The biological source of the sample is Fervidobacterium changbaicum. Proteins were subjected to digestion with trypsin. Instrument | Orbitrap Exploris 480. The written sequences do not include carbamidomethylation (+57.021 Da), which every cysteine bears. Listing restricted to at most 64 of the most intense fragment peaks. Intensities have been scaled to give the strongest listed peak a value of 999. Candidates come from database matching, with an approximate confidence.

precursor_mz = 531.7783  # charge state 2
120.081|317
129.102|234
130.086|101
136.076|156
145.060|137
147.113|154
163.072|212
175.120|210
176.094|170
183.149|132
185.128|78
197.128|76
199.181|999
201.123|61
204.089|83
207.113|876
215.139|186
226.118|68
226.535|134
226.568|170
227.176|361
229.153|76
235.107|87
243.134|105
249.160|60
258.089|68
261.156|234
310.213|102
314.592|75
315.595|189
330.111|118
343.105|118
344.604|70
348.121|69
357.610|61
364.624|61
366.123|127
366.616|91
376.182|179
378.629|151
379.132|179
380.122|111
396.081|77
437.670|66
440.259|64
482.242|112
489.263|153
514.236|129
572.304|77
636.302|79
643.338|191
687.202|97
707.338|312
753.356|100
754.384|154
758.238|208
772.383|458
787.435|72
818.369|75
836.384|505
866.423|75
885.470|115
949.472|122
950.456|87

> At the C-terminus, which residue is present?
Lysine (K)

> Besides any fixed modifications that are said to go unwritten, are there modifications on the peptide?
Yes, record oxidation on M5.

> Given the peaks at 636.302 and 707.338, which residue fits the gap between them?
It works out to 71.036, which fits alanine (A) (residue mass 71.037).

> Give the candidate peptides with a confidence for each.
LLEAM[Oxidation]LDGGK
Certainty: 99%
Alternatives: none

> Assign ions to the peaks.
129.102 y1-H2O, 130.086 y1-NH3, 147.113 y1, 199.181 a2, 227.176 b2, 261.156 y3, 330.111 internal EAM[Oxidation]-H2O, 348.121 internal EAM[Oxidation], 376.182 y4, 489.263 y5, 572.304 y6-CH4SO, 636.302 y6, 643.338 y7-CH4SO, 707.338 y7, 772.383 y8-CH4SO, 818.369 y8-H2O, 836.384 y8, 885.470 y9-CH4SO, 949.472 y9